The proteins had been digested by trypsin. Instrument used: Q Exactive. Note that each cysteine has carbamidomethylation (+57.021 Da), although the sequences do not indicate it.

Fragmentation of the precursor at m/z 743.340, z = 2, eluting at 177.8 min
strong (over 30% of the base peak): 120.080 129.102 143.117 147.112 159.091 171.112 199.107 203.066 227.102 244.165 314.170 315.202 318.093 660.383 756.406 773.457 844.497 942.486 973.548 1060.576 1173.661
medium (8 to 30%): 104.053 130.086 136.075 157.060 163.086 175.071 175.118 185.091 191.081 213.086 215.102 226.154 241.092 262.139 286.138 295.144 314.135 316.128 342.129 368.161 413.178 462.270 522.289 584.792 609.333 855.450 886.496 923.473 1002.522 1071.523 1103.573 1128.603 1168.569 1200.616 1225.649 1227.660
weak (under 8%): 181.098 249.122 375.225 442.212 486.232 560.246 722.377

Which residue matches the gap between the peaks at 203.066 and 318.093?
The interval measures 115.027 and matches aspartate (D), residue mass 115.027.

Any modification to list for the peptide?
Nope.

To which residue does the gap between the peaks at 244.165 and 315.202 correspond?
Taking the difference yields 71.037, in agreement with alanine (A), residue mass 71.037.

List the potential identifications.
1) SDDPEWFFFAPK: confident

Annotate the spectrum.
244.165 y2, 120.080 immonium F, 129.102 y1-H2O, 942.486 y7, 756.406 y6, 203.066 b2, 315.202 y3, 147.112 y1, 159.091 immonium W, 318.093 b3, 1071.523 y8, 609.333 y5, 1168.569 y9, 175.071 a2, 130.086 y1-NH3, 584.792 y9²⁺, 413.178 int(PEW), 342.129 int(DPE), 226.154 y2-H2O, 462.270 y4, 560.246 int(PEWF), 442.212 int(FFF)
Further peaks fit a co-eluting peptide: VDVLSEALPFIQR/2 at m/z 743.92, with 175.118 y1, 215.102 b2, 314.170 b3, 660.383 y5, 844.497 y7, 973.548 y8, 1060.576 y9, 1173.661 y10